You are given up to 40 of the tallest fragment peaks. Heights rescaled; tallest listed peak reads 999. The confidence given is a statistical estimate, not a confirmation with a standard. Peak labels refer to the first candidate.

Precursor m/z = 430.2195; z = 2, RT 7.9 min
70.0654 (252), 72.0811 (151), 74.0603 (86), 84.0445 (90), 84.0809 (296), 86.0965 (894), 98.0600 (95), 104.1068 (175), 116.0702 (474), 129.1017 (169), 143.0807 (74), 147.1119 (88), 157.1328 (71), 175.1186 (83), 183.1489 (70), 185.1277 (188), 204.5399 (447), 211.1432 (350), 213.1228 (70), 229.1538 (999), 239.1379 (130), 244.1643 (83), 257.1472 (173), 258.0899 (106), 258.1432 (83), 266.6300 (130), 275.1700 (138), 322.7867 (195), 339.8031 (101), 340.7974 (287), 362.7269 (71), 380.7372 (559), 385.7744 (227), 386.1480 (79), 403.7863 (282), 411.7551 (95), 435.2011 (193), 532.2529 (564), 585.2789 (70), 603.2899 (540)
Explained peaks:
y1	147.1119
y3	275.1700
y4	435.2011
b5	585.2789
y1-18	129.1017
y3-17	258.1432
imm. V	72.0811
imm. E-18	84.0445
imm. K-17	84.0809
imm. L/I	86.0965
Peptide call: [Delta:H(2)C(2)]-VGELC[Carbamidomethyl]AGK
Estimated confidence: 35%
Alternatives: nothing close

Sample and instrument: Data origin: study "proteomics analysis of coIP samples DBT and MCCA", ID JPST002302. Derived from Mus musculus. Sample conditions: genotype: wild type; treatment: anti-DBT antibody pull-down. Cleavage enzyme: trypsin. Acquisition details: instrument Q Exactive, fragmentation HCD.